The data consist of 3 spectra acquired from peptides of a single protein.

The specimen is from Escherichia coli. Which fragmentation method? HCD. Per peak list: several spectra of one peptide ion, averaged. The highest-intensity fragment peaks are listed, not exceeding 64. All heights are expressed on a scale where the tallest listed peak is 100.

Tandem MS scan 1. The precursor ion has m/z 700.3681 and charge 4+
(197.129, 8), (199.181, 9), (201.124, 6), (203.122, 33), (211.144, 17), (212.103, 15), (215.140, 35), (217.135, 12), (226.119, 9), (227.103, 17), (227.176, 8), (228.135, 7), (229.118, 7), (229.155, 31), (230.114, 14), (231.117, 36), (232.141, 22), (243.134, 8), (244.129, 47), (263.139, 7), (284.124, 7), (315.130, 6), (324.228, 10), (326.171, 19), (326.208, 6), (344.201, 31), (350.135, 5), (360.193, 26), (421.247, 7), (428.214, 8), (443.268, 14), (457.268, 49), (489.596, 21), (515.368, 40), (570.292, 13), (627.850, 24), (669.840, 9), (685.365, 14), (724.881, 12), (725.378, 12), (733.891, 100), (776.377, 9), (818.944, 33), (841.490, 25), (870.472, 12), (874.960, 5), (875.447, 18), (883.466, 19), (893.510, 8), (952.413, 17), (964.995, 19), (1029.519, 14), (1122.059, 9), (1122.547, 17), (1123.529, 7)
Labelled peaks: int DL-CO 201.124, a2 203.122, int LP 211.144, int PN 212.103, int DL 229.118, y2-NH3 229.155, b2 231.117, int PDA 284.124, int GQE 315.130, int LPD 326.171, b3 344.201, int YEG 350.135, y7²⁺ 421.247, int LGQE 428.214, b4 443.268, y13³⁺ 489.596, y4 515.368, y11²⁺ 627.850, y12²⁺ 685.365, y13-H2O²⁺ 724.881, y13-NH3²⁺ 725.378, y13²⁺ 733.891, y15²⁺ 818.944, y7 841.490, b8 870.472, y16-NH3²⁺ 874.960, y16²⁺ 883.466, y17²⁺ 964.995, y18²⁺ 1029.519, y20²⁺ 1122.059, y20²⁺ M+1 1122.547
Ranking:
* MVLVLGQEYEGLPDAARDPNDLRVK 99%

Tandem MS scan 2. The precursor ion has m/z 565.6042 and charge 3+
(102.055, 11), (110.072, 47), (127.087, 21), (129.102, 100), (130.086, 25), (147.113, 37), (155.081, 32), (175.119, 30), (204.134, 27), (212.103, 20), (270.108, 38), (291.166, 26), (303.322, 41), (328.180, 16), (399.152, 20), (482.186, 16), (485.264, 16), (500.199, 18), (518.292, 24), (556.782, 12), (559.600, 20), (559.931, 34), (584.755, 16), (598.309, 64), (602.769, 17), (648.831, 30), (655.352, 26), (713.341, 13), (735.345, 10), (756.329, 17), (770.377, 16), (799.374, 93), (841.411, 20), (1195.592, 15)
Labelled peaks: immonium E 102.055, immonium H 110.072, a2 127.087, y1-H2O 129.102, y1-NH3 130.086, y1 147.113, b2 155.081, y2 204.134, b3 270.108, y3 291.166, y7²⁺ 328.180, b4 399.152, b5-H2O 482.186, y10²⁺ 485.264, b5 500.199, y6 518.292, prec-H2O³⁺ 559.600, prec-NH3³⁺ 559.931, y12²⁺ 598.309, y13²⁺ 648.831, y7 655.352, y8 770.377, y16²⁺ 799.374, y9 841.411, y12 1195.592
Ranking:
* PGDETPEKADHGGISGK 99%

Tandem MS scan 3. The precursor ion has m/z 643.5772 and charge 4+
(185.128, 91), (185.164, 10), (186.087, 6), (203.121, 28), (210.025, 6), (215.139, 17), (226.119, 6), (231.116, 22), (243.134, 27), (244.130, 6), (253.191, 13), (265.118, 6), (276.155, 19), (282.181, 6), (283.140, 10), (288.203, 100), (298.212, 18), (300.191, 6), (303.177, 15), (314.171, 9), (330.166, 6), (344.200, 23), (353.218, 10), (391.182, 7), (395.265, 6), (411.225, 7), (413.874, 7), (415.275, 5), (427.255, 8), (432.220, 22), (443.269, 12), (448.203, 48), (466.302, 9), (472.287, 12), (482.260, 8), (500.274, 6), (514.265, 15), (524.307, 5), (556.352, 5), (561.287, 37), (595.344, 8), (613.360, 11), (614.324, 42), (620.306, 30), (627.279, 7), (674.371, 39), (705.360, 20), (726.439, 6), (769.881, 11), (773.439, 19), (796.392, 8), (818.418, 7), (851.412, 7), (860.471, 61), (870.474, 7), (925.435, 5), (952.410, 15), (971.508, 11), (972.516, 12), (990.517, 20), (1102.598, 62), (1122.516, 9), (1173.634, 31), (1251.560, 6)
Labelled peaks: a2 203.121, b2 231.116, y2 288.203, b3 344.200, y11³⁺ 413.874, a4 415.275, b4 443.269, y9²⁺ 514.265, b5 556.352, y5 614.324, y11²⁺ 620.306, y13²⁺ 705.360, y14²⁺ 769.881, y15²⁺ 851.412, b8 870.474
Ranking:
* MVLVLGQEYEGLPDAARDPNDLR 99%

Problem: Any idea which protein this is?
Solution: Uncharacterized tRNA/rRNA methyltransferase YfiF (yfiF, P0AGJ5).

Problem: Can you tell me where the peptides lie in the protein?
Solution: PGDETPEKADHGGISGK (76-92), MVLVLGQEYEGLPDAARDPNDLR (292-314), MVLVLGQEYEGLPDAARDPNDLRVK (292-316).

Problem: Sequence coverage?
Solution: Residues covered: 42; residues in the protein: 345; coverage: 12%.